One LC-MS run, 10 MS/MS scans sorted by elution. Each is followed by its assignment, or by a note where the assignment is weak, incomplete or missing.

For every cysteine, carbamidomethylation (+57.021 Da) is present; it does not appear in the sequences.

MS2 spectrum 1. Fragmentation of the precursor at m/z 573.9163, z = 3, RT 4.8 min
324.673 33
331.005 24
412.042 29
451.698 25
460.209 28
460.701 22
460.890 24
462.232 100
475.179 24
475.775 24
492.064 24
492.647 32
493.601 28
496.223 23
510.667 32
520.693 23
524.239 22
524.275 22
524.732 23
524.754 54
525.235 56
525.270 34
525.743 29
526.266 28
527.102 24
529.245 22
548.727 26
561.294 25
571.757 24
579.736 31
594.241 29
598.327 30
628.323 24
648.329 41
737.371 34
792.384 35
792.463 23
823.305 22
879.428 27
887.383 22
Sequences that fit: {"RTNS[Phospho]TGGSSGSSVGGGSGK": "40%", "RTNST[Phospho]GGSSGSSVGGGSGK": "20%", "RT[Phospho]NSTGGSSGSSVGGGSGK": "15%", "RTNSTGGS[Phospho]SGSSVGGGSGK": "10%"}
Same sequence; the site is what is uncertain.
Precursor neutral mass: 1718.727 Da
Peaks accounted for (best match):
324.673 33 y8^2
331.005 24 ?
412.042 29 ?
451.698 25 ?
460.209 28 ?
460.701 22 ?
460.890 24 ?
462.232 100 y6
475.179 24 ?
475.775 24 ?
492.064 24 ?
492.647 32 ?
493.601 28 ?
496.223 23 ?
510.667 32 ?
520.693 23 ?
524.239 22 ?
524.275 22 ?
524.732 23 ?
524.754 54 ?
525.235 56 ?
525.270 34 ?
525.743 29 ?
526.266 28 ?
527.102 24 ?
529.245 22 ?
548.727 26 ?
561.294 25 y7
571.757 24 ?
579.736 31 ?
594.241 29 ?
598.327 30 ?
628.323 24 ?
648.329 41 y8
737.371 34 ?
792.384 35 y10
792.463 23 ?
823.305 22 b8-H2O
879.428 27 y11
887.383 22 b10-H3PO4

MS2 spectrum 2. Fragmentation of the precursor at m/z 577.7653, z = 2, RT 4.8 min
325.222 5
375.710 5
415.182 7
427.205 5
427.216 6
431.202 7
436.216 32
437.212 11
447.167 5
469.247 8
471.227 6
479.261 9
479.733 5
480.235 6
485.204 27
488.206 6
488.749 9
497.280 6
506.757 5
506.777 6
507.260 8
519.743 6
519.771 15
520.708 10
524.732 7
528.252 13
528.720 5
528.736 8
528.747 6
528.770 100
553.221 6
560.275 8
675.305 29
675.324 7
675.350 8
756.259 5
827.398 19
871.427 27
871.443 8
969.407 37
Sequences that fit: {"GKPVDS[Phospho]QTSR": "45%", "GKPVDSQTS[Phospho]R": "30%", "GKPVDSQT[Phospho]SR": "15%"}
Same sequence; the site is what is uncertain.
Precursor neutral mass: 1153.516 Da
Peaks accounted for (best match):
325.222 5 int(KPV)
375.710 5 ?
415.182 7 ?
427.205 5 ?
427.216 6 ?
431.202 7 ?
436.216 32 y8-H3PO4^2
437.212 11 ?
447.167 5 ?
469.247 8 ?
471.227 6 ?
479.261 9 b5-H2O
479.733 5 ?
480.235 6 ?
485.204 27 y8^2
488.206 6 ?
488.749 9 ?
497.280 6 b5
506.757 5 ?
506.777 6 ?
507.260 8 ?
519.743 6 ?
519.771 15 ?
520.708 10 ?
524.732 7 ?
528.252 13 ?
528.720 5 ?
528.736 8 ?
528.747 6 ?
528.770 100 precursor-H3PO4^2
553.221 6 ?
560.275 8 y5-H3PO4
675.305 29 y6-H3PO4
675.324 7 ?
675.350 8 ?
756.259 5 y6-NH3
827.398 19 ?
871.427 27 y8-H3PO4
871.443 8 ?
969.407 37 y8

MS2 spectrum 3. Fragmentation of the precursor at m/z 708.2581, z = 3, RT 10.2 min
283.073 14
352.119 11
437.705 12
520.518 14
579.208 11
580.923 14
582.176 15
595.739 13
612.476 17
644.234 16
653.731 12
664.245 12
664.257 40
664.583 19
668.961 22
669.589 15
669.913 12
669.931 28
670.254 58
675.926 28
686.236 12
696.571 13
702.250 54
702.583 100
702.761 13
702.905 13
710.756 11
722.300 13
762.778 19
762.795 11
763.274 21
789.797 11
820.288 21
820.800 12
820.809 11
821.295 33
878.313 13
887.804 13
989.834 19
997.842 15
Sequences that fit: {"[Gln->pyro-Glu]-QNGSNDSDRY[Phospho]SDNEEDSK": "45%", "[Gln->pyro-Glu]-QNGSNDSDRYSDNEEDS[Phospho]K": "10%"}
Same sequence; the site is what is uncertain.
Precursor neutral mass: 2121.752 Da
Peaks accounted for (best match):
283.073 14 ?
352.119 11 b4-H2O
437.705 12 ?
520.518 14 ?
579.208 11 ?
580.923 14 ?
582.176 15 b6-NH3
595.739 13 ?
612.476 17 ?
644.234 16 ?
653.731 12 ?
664.245 12 ?
664.257 40 ?
664.583 19 ?
668.961 22 ?
669.589 15 ?
669.913 12 ?
669.931 28 ?
670.254 58 ?
675.926 28 ?
686.236 12 b7
696.571 13 ?
702.250 54 precursor-H2O^3
702.583 100 precursor-NH3^3
702.761 13 ?
702.905 13 ?
710.756 11 y11-NH3^2
722.300 13 ?
762.778 19 y12^2
762.795 11 ?
763.274 21 y12^2 isotope
789.797 11 ?
820.288 21 y13^2
820.800 12 ?
820.809 11 ?
821.295 33 ?
878.313 13 ?
887.804 13 b15^2
989.834 19 ?
997.842 15 y17-NH3^2

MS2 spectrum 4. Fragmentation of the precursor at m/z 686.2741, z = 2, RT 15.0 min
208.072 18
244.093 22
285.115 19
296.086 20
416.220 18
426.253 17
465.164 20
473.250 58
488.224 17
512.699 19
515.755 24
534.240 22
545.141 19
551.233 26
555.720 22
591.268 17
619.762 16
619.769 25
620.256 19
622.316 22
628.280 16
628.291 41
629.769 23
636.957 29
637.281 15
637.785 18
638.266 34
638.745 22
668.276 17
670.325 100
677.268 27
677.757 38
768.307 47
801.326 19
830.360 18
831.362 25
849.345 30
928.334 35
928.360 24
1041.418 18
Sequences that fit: {"ENSLCGS[Phospho]APNSR": "90%"}
PTMs: phosphorylation on S7
Bond coverage: 5 of 11
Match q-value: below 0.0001
Precursor neutral mass: 1370.534 Da
Order not fixed by the main ion series: E1-N2, G6-A8, P9-R12
Peaks accounted for:
208.072 18 ?
244.093 22 b2
285.115 19 ?
296.086 20 ?
416.220 18 ?
426.253 17 ?
465.164 20 ?
473.250 58 y4
488.224 17 ?
512.699 19 y9-NH3^2
515.755 24 ?
534.240 22 ?
545.141 19 ?
551.233 26 ?
555.720 22 y10-H2O^2
591.268 17 ?
619.762 16 ?
619.769 25 ?
620.256 19 ?
622.316 22 ?
628.280 16 ?
628.291 41 ?
629.769 23 ?
636.957 29 ?
637.281 15 precursor-H3PO4^2
637.785 18 precursor-H3PO4^2 isotope
638.266 34 ?
638.745 22 ?
668.276 17 ?
670.325 100 y7-H3PO4
677.268 27 precursor-H2O^2
677.757 38 precursor-NH3^2
768.307 47 y7
801.326 19 b8-H3PO4
830.360 18 y8-H3PO4
831.362 25 ?
849.345 30 ?
928.334 35 y8
928.360 24 ?
1041.418 18 y9

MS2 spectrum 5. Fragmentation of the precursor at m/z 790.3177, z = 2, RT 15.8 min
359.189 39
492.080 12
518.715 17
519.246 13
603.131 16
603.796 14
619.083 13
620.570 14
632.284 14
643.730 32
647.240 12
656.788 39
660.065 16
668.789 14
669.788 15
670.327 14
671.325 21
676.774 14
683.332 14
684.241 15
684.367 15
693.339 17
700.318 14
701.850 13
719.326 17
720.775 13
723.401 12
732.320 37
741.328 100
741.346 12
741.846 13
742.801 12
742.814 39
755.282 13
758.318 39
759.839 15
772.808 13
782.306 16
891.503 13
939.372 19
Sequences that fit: {"S[Phospho]GM[Oxidation]NSPLRTT[Phospho]PDK": "30%", "SGM[Oxidation]NS[Phospho]PLRTT[Phospho]PDK": "15%", "S[Phospho]GM[Oxidation]NS[Phospho]PLRTTPDK": "5%"}
Same sequence; the site is what is uncertain.
Precursor neutral mass: 1578.621 Da
Peaks accounted for (best match):
359.189 39 y3
492.080 12 ?
518.715 17 ?
519.246 13 ?
603.131 16 ?
603.796 14 ?
619.083 13 ?
620.570 14 ?
632.284 14 ?
643.730 32 ?
647.240 12 ?
656.788 39 ?
660.065 16 ?
668.789 14 ?
669.788 15 y11-NH3^2
670.327 14 ?
671.325 21 ?
676.774 14 ?
683.332 14 ?
684.241 15 ?
684.367 15 ?
693.339 17 ?
700.318 14 ?
701.850 13 ?
719.326 17 ?
720.775 13 ?
723.401 12 ?
732.320 37 ?
741.328 100 precursor-H3PO4^2
741.346 12 ?
741.846 13 ?
742.801 12 ?
742.814 39 ?
755.282 13 ?
758.318 39 precursor-CH4SO^2
759.839 15 ?
772.808 13 ?
782.306 16 ?
891.503 13 ?
939.372 19 b8

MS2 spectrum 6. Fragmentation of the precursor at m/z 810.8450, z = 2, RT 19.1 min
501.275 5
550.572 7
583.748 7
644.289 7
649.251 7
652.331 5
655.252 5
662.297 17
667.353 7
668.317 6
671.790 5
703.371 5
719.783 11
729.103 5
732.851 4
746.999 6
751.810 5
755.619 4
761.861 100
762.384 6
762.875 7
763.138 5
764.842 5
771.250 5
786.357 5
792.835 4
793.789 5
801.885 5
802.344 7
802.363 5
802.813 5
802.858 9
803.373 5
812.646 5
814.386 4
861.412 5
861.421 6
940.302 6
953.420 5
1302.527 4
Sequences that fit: {"ASSRVS[Phospho]GSFPEDSSK": "35%", "ASS[Phospho]RVSGSFPEDSSK": "10%", "AS[Phospho]SRVSGSFPEDSSK": "10%", "ASSRVSGS[Phospho]FPEDSSK": "5%"}
Same sequence; the site is what is uncertain.
Precursor neutral mass: 1619.675 Da
Peaks accounted for (best match):
501.275 5 b5
550.572 7 ?
583.748 7 ?
644.289 7 y6-H2O
649.251 7 ?
652.331 5 ?
655.252 5 ?
662.297 17 y6
667.353 7 ?
668.317 6 ?
671.790 5 ?
703.371 5 ?
719.783 11 ?
729.103 5 ?
732.851 4 ?
746.999 6 ?
751.810 5 ?
755.619 4 ?
761.861 100 precursor-H3PO4^2
762.384 6 ?
762.875 7 ?
763.138 5 ?
764.842 5 ?
771.250 5 ?
786.357 5 ?
792.835 4 ?
793.789 5 ?
801.885 5 ?
802.344 7 precursor-NH3^2
802.363 5 ?
802.813 5 ?
802.858 9 ?
803.373 5 ?
812.646 5 ?
814.386 4 ?
861.412 5 ?
861.421 6 b9-H3PO4
940.302 6 ?
953.420 5 y9
1302.527 4 ?

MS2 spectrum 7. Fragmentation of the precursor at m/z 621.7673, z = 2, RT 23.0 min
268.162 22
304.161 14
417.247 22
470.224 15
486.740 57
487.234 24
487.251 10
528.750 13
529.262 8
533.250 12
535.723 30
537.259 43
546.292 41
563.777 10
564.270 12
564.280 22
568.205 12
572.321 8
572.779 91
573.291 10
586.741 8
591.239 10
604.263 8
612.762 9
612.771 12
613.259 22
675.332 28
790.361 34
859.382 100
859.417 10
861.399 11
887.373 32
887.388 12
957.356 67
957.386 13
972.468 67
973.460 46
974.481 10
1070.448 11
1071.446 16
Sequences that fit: {"ATIS[Phospho]DEEIER": "99%"}
PTMs: phosphorylation on S4
Bond coverage: 7 of 9
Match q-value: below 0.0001
Precursor neutral mass: 1241.520 Da
Order not fixed by the main ion series: A1-T2, E9-R10
Peaks accounted for:
268.162 22 b3-H2O
304.161 14 y2
417.247 22 y3
470.224 15 b5-H3PO4
486.740 57 y8-H3PO4^2
487.234 24 ?
487.251 10 ?
528.750 13 ?
529.262 8 y4-NH3
533.250 12 ?
535.723 30 y8^2
537.259 43 y9-H3PO4^2
546.292 41 y4
563.777 10 ?
564.270 12 ?
564.280 22 ?
568.205 12 b5
572.321 8 ?
572.779 91 precursor-H3PO4^2
573.291 10 ?
586.741 8 ?
591.239 10 ?
604.263 8 ?
612.762 9 precursor-H2O^2
612.771 12 ?
613.259 22 precursor-NH3^2
675.332 28 y5
790.361 34 y6
859.382 100 y7-H3PO4
859.417 10 ?
861.399 11 ?
887.373 32 ?
887.388 12 ?
957.356 67 y7
957.386 13 ?
972.468 67 y8-H3PO4
973.460 46 ?
974.481 10 ?
1070.448 11 y8
1071.446 16 ?

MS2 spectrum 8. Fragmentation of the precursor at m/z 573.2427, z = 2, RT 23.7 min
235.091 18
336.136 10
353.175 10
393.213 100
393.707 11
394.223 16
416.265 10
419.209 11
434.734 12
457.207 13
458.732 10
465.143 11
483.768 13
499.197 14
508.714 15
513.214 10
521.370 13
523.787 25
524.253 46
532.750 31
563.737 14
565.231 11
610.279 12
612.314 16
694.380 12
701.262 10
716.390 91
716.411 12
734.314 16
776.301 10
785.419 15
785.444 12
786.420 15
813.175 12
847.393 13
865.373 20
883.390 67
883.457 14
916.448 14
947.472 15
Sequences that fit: {"MMS[Phospho]PTGSNLK": "90%"}
PTMs: phosphorylation on S3
Bond coverage: 2 of 9
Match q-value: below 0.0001
Precursor neutral mass: 1144.471 Da
Order not fixed by the main ion series: P4-K10
Peaks accounted for:
235.091 18 a2
336.136 10 ?
353.175 10 ?
393.213 100 y8-H3PO4^2
393.707 11 ?
394.223 16 ?
416.265 10 ?
419.209 11 ?
434.734 12 ?
457.207 13 int(PTGSN)
458.732 10 y9-H3PO4^2
465.143 11 ?
483.768 13 ?
499.197 14 y9-NH3^2
508.714 15 ?
513.214 10 ?
521.370 13 ?
523.787 25 ?
524.253 46 precursor-H3PO4^2
532.750 31 ?
563.737 14 ?
565.231 11 ?
610.279 12 ?
612.314 16 ?
694.380 12 ?
701.262 10 ?
716.390 91 y7
716.411 12 ?
734.314 16 ?
776.301 10 ?
785.419 15 y8-H3PO4
785.444 12 ?
786.420 15 y8-H3PO4 isotope
813.175 12 ?
847.393 13 ?
865.373 20 y8-H2O
883.390 67 y8
883.457 14 ?
916.448 14 y9-H3PO4
947.472 15 ?

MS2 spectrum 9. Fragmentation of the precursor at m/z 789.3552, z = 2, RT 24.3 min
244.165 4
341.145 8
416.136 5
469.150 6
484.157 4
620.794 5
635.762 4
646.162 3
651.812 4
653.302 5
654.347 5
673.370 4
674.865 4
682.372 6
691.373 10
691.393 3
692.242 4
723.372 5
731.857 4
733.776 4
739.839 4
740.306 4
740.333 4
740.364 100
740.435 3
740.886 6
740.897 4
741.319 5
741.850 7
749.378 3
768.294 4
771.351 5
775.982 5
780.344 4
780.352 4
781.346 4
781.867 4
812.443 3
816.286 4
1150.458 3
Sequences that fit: {"ARLSAS[Phospho]TASELS[Phospho]PK": "30%", "ARLS[Phospho]ASTASELS[Phospho]PK": "15%", "ARLSAST[Phospho]ASELS[Phospho]PK": "15%", "ARLSASTAS[Phospho]ELS[Phospho]PK": "15%"}
Same sequence; the site is what is uncertain.
Precursor neutral mass: 1576.696 Da
Peaks accounted for (best match):
244.165 4 y2
341.145 8 ?
416.136 5 ?
469.150 6 ?
484.157 4 ?
620.794 5 ?
635.762 4 ?
646.162 3 ?
651.812 4 ?
653.302 5 y5
654.347 5 ?
673.370 4 ?
674.865 4 ?
682.372 6 ?
691.373 10 ?
691.393 3 ?
692.242 4 ?
723.372 5 ?
731.857 4 ?
733.776 4 ?
739.839 4 ?
740.306 4 ?
740.333 4 y6
740.364 100 precursor-H3PO4^2
740.435 3 ?
740.886 6 ?
740.897 4 ?
741.319 5 ?
741.850 7 ?
749.378 3 ?
768.294 4 ?
771.351 5 ?
775.982 5 ?
780.344 4 precursor-H2O^2
780.352 4 ?
781.346 4 ?
781.867 4 ?
812.443 3 ?
816.286 4 ?
1150.458 3 y10

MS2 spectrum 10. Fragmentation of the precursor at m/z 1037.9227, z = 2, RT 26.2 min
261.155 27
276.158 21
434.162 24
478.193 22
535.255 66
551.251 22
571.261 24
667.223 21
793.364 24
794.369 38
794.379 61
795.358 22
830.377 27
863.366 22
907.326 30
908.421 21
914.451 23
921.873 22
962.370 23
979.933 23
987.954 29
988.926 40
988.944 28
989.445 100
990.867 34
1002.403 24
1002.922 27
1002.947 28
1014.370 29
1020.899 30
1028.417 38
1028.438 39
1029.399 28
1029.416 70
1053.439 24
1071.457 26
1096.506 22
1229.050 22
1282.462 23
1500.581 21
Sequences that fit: {"AYQDTTLNSSSEY[Phospho]CVEK": "75%", "AYQDTTLNSSS[Phospho]EYCVEK": "5%"}
Same sequence; the site is what is uncertain.
Precursor neutral mass: 2073.831 Da
Peaks accounted for (best match):
261.155 27 ?
276.158 21 y2
434.162 24 ?
478.193 22 b4
535.255 66 y4
551.251 22 ?
571.261 24 ?
667.223 21 ?
793.364 24 b7
794.369 38 ?
794.379 61 ?
795.358 22 ?
830.377 27 ?
863.366 22 ?
907.326 30 y6
908.421 21 ?
914.451 23 ?
921.873 22 ?
962.370 23 ?
979.933 23 ?
987.954 29 ?
988.926 40 precursor-H3PO4^2
988.944 28 ?
989.445 100 ?
990.867 34 ?
1002.403 24 y16^2
1002.922 27 ?
1002.947 28 ?
1014.370 29 ?
1020.899 30 ?
1028.417 38 ?
1028.438 39 ?
1029.399 28 precursor-NH3^2
1029.416 70 ?
1053.439 24 ?
1071.457 26 ?
1096.506 22 ?
1229.050 22 ?
1282.462 23 y10
1500.581 21 ?

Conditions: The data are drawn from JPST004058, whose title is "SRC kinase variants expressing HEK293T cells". The sample analysed here came from Homo sapiens. Conditions of this sample: strain: HEK293T; material: cell lysate; extract: TiO2 phosphopeptide enrichment; genotype: GFP only (control). Peptides were produced with trypsin as the protease.